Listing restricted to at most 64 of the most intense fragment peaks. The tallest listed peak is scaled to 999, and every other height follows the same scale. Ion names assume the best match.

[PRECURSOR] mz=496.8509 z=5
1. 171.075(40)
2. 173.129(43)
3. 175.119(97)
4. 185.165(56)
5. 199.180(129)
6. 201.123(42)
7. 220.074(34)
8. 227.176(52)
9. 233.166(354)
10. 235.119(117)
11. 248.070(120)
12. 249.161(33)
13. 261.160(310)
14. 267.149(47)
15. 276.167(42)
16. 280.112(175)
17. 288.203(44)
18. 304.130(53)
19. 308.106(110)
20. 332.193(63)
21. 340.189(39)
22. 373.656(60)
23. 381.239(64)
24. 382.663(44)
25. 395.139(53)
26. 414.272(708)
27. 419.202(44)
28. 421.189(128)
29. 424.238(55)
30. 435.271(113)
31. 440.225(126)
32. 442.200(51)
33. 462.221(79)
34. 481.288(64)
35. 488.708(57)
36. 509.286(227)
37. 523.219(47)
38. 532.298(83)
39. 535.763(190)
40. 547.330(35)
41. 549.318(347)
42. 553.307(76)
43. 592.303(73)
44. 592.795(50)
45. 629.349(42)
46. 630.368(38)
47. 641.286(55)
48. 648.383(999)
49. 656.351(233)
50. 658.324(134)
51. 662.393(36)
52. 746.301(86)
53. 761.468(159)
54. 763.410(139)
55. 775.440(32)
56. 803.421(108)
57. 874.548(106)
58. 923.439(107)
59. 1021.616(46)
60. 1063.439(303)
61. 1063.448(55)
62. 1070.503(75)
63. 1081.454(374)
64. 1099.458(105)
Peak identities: 276.17: y5++; 373.66: b6-H2O++; 381.24: y7++; 382.66: b6++; 395.14: SC[Carbamidomethyl]F internal; 414.27: y4; 421.19: C[Carbamidomethyl]FL internal; 641.29: b11-H2O++; 648.38: y6; 746.30: b6-H2O; 761.47: y7; 874.55: y8; 1021.62: y9; 1081.45: b9-H2O; 1099.46: b9
Peptide matches: {"EHIHSC[Carbamidomethyl]FTSISC[Carbamidomethyl]FLLPHPGLK": "90%"}
Chemical formula: C112H170N30O30S2
Calculated monoisotopic mass: 2479.2141 Da
Share of listed intensity explained: 38%
Bonds covered: 8 of 20
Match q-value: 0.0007
Protein: Atlastin-3 isoform X1 (atl3, A0AC58H670)
Location: 229-249
Species: Danio rerio
Precursor neutral mass: 2479.218 Da
Order not fixed by the main ion series: E1-C6, F7-S9, I10-C12, P18-K21

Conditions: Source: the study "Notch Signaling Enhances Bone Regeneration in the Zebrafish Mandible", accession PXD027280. The biological source of the sample is Danio rerio. Conditions of this sample: material: regenerating mandible tissue. Protein digestion was performed with trypsin. Source instrument: Q Exactive HF. Fragments with a clear isotope pattern were recalculated as singly charged ions.